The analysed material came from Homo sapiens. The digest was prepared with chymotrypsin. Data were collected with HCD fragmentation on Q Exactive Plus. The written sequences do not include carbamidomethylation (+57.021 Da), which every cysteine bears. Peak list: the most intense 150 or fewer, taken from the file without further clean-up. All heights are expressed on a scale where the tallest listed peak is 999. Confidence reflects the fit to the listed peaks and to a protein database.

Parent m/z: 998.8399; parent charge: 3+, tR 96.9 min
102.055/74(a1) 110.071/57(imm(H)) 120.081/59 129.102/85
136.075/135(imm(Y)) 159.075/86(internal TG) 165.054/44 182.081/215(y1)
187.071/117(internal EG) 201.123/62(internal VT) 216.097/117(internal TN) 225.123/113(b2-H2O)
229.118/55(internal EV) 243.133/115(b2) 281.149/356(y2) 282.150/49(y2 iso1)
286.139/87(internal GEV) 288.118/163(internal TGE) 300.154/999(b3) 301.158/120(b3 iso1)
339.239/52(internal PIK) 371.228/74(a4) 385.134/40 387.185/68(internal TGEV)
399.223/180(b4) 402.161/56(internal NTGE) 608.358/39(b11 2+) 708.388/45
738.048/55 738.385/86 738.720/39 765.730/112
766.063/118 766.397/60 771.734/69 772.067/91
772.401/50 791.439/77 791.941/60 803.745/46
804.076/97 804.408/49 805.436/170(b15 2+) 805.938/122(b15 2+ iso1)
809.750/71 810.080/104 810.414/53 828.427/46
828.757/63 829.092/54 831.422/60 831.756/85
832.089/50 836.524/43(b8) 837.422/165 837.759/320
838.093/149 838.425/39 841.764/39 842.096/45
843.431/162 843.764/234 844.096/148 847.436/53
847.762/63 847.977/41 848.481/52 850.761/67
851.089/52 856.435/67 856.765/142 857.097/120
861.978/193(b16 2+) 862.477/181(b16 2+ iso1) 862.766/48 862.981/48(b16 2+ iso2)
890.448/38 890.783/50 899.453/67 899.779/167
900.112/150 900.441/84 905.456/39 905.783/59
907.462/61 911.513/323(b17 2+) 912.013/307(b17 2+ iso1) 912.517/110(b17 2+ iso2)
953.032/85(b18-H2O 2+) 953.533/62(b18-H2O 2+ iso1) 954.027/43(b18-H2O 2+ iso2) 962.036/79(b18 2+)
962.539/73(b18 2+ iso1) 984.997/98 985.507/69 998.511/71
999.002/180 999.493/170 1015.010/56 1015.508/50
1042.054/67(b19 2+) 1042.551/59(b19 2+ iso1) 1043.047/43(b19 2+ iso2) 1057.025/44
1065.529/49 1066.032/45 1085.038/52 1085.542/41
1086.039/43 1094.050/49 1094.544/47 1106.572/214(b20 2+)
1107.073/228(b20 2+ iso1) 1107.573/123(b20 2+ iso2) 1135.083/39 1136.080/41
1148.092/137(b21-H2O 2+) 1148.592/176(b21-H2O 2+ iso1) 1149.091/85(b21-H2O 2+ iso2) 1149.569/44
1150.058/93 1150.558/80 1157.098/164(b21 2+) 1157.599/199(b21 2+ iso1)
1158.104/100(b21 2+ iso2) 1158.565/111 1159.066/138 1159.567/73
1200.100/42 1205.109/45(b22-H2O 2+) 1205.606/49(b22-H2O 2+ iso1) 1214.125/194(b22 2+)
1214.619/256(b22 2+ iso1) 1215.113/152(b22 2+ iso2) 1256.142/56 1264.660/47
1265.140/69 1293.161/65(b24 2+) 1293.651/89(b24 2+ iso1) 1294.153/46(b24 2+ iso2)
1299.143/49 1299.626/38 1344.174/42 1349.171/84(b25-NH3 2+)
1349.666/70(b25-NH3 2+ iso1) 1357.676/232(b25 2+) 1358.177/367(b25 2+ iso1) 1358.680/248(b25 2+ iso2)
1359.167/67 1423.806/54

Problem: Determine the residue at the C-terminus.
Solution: Tyrosine (Y)

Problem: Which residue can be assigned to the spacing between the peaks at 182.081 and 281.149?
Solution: That is a gap of 99.068, so it matches valine (V) (residue mass 99.068).

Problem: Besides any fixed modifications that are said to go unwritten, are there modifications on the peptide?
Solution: Yes: acetylation on the N-terminus.

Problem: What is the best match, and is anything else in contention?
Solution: {"[Acetyl]-SIGVPIKVLHEAEGHIVTCETNTGEVY": 0.90}

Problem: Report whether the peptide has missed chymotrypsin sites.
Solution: No cut occurred after L9, so the count is 1.